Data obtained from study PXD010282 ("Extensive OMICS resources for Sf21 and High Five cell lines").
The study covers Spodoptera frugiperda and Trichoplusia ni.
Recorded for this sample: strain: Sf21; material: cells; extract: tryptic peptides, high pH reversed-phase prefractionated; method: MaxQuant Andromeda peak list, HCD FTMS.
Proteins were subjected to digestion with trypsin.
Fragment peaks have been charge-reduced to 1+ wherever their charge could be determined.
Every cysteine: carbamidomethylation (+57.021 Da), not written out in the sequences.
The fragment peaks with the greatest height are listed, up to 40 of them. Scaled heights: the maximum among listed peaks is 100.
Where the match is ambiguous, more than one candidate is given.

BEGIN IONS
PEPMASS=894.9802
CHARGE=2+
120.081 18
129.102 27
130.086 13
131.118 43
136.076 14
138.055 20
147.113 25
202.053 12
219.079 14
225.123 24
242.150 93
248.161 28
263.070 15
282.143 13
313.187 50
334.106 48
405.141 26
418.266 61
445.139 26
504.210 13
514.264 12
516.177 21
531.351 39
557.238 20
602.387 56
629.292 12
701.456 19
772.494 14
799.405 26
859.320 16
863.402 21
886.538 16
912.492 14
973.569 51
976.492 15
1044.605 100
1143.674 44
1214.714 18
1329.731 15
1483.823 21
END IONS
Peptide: IQAM[+15.9949]DAVASNAVALGLTK
Probability correct: 0.99
Modifications: oxidation on M4 | Elemental formula: C76H133N21O26S | Intensity explained: 72% | Bonds covered: 15 of 17 | Residues whose order the peaks leave open: I1-Q2, G15-L16
Labelled peaks: 129.102 (y1-H2O+), 130.086 (y1-NH3+), 147.113 (y1+), 219.079 (int AM[+15.9949]), 225.123 (b2-NH3+), 242.150 (b2+), 248.161 (y2+), 263.070 (int M[+15.9949]D), 313.187 (b3+), 334.106 (int AM[+15.9949]D), 405.141 (int AM[+15.9949]DA), 418.266 (y4+), 531.351 (y5+), 557.238 (b5-H2O+), 602.387 (y6+), 701.456 (y7+), 772.494 (y8+), 886.538 (y9+), 973.569 (y10+), 1044.605 (y11+), 1143.674 (y12+), 1214.714 (y13+), 1329.731 (y14+)